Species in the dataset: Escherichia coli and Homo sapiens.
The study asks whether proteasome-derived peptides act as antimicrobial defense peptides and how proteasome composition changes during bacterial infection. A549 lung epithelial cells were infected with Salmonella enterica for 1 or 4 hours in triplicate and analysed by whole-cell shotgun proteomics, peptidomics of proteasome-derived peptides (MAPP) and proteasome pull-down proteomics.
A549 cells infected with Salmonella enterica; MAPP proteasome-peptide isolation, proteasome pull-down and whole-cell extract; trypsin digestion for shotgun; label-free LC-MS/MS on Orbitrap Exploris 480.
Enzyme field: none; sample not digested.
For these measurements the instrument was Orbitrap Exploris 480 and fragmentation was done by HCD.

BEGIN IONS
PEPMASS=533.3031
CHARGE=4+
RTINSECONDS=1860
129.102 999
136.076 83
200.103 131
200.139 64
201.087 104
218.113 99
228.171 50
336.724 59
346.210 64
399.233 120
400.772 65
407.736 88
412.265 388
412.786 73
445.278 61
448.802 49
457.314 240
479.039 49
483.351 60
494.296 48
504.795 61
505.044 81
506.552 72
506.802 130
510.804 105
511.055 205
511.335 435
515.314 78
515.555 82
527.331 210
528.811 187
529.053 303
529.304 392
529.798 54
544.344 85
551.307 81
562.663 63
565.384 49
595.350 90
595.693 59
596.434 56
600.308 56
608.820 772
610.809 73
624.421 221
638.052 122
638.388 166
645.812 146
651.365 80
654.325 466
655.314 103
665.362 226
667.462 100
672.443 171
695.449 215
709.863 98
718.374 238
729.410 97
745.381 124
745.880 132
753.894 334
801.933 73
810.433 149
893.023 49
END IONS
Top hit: RGVVVLAKSYNEQRIRQN [probable, 90%]
Molecular formula: C91H156N32O27; Monoisotopic mass: 2129.1818 Da; Precursor mass error: +0.7 ppm; Share of listed intensity explained: 35%; Backbone bonds with an ion: 7 of 17; Neutral mass: 2129.183 Da
Peaks accounted for: 654.325: y10++, 511.335: b5, 412.265: b4, 753.894: y12++, 718.374: y11++, 624.421: b6, 695.449: b7, 528.811: b10-NH3++, 810.433: y13++, 645.812: y10-NH3++, 745.880: y12-NH3++ 13C, 745.381: y12-NH3++, 667.462: a7, 709.863: y11-NH3++, 407.736: y6++, 136.076: imm. Y, 610.809: y9++